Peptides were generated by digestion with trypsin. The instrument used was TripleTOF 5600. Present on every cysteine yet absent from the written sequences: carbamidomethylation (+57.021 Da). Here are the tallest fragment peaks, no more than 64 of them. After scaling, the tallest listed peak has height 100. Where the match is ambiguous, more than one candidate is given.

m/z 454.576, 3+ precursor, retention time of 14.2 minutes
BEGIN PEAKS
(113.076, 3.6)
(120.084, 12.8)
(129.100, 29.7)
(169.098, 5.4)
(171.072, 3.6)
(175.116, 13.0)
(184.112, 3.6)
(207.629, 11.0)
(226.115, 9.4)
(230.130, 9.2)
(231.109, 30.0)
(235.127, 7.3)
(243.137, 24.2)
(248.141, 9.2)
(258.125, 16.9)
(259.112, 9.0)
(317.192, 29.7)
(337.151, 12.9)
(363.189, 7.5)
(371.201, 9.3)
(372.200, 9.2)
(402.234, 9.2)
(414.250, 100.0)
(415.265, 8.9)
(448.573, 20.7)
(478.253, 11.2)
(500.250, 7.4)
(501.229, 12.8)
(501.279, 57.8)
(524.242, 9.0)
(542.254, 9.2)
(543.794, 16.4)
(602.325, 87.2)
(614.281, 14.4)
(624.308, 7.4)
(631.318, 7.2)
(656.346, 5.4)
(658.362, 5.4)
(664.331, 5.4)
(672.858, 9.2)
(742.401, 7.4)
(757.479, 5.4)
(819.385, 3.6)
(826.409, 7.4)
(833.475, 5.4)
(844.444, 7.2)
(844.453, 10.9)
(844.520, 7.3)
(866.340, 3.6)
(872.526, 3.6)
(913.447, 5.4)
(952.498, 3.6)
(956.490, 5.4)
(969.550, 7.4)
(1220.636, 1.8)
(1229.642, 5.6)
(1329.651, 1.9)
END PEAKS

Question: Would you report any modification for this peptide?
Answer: No modification to report.

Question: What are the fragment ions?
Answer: int. PA = 169.098; y1 = 175.116; y4++ = 207.629; a2 = 248.141; b2-H2O = 258.125; b2-NH3 = 259.112; y3 = 317.192; b3-H2O = 371.201; y4 = 414.250; precursor-H2O+++ = 448.573; y9-H2O++ = 478.253; b4-H2O = 500.250; b4-NH3 = 501.229; y5 = 501.279; y10++ = 543.794; y6 = 602.325; b5-H2O = 614.281; b6-H2O = 742.401; y8 = 844.453; y9-NH3 = 956.490

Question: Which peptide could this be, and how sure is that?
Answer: QFLENKTSPAAR
Certainty: almost certain
Runners-up: n/a

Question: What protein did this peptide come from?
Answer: Keratin 15 (LOC109051528, A0A8C2KGD9), residues 147 to 158 (not unique: other genes encoding it, 1).

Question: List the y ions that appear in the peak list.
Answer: y1, y3, y4, y5, y6, y8 and y10.

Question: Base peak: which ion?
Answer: At m/z 414.250 the ion is y4, which denotes the last 4 residues (PAAR), charge 1+.

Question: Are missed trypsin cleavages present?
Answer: 1 in total, after K6.